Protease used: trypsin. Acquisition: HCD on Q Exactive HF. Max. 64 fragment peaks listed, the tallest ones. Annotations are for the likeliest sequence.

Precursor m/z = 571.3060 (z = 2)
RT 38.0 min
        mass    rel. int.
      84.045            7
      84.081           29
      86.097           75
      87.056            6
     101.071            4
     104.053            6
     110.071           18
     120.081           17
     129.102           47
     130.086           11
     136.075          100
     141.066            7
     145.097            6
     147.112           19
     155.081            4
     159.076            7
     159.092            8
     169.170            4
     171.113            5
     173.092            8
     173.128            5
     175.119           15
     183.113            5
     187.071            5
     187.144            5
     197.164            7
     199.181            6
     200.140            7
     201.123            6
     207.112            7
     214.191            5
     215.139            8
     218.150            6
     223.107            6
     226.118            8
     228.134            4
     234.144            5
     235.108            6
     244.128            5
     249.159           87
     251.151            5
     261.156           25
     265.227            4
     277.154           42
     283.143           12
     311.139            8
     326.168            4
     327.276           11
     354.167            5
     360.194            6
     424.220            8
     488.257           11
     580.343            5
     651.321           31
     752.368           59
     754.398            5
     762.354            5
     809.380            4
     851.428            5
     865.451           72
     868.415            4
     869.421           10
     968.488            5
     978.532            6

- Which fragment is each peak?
  175.119 y1 +R | 360.194 y3 +NA | 488.257 y4 +Q | 651.321 y5 +Y | 752.368 y6 +T | 865.451 y7 +L | 978.532 y8 +L | 277.154 b2 +YL | 424.220 y7-H2O²⁺ | 249.159 a2 | 187.144 int(LT-CO) | 215.139 int(LT) | 84.045 imm(Q-NH3) | 86.097 imm(L/I) | 87.056 imm(N) | 101.071 imm(Q) | 136.075 imm(Y)

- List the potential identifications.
  YLLTYQNAR
Certainty: very high, 99%

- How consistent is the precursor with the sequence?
  With a calculated m/z of 571.3037, the error comes to +4.1 ppm.